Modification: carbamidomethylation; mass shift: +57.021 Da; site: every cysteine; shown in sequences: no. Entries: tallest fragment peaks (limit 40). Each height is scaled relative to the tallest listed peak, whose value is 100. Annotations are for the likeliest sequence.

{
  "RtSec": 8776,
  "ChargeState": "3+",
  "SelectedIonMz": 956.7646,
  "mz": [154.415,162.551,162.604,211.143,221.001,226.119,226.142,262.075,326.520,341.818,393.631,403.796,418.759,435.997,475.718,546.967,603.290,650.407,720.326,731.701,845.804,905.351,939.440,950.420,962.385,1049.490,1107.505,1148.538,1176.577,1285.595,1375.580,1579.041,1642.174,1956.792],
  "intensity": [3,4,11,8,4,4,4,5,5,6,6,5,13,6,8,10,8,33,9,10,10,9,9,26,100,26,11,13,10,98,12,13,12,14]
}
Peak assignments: {"905.351": "y7", "962.385": "y8", "1285.595": "y11", "720.326": "b6", "950.420": "b8", "475.718": "b8^2", "1049.490": "b9", "1148.538": "b10", "603.290": "b11^2", "211.143": "internal PL"}
Leading candidate: DGRDYITEVVGCSMPLIGDQQDEDR
How sure: probable
Mods: only the fixed ones
Intensity explained: 58%
Backbone bonds with an ion: 8 of 24
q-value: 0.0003
Residues whose order the peaks leave open: D1-I6, T7-E8, C12-M14, P15-I17, D19-R25

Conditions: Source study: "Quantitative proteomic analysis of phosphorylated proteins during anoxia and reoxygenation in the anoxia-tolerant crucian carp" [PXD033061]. The material is from Carassius carassius. Experimental condition: material: brain; extract: phosphopeptides (TiO2 enrichment). Proteolytic enzyme: trypsin. The instrument used was Q Exactive.